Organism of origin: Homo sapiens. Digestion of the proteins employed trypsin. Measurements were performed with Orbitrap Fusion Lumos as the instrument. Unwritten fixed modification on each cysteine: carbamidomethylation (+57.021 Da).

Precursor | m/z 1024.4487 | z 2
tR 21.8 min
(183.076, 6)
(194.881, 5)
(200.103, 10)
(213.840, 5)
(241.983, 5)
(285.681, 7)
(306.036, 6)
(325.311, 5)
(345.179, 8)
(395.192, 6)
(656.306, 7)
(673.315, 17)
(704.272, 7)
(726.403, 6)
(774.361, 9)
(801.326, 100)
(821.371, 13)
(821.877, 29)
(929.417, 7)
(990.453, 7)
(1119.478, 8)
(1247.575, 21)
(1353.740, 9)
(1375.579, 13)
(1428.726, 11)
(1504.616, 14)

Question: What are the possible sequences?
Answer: AQTDKETSEEKPPAEGSED
ID confidence: 99%

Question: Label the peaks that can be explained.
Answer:
- 183.076: b2-NH3
- 200.103: b2
- 345.179: int TDK
- 395.192: int PPAE
- 673.315: b6
- 704.272: y7
- 774.361: b7
- 801.326: y8
- 929.417: y9
- 1119.478: b10
- 1247.575: b11
- 1375.579: y13
- 1504.616: y14

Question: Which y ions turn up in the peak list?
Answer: y7, y8, y9, y13 and y14.

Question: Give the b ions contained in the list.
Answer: b2, b6, b7, b10 and b11.

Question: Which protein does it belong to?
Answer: Testis-expressed protein 2 (TEX2, Q8IWB9), residues 649 to 667.

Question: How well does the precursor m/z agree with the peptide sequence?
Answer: Error in ppm: -1.8 (calculated m/z 1024.4506).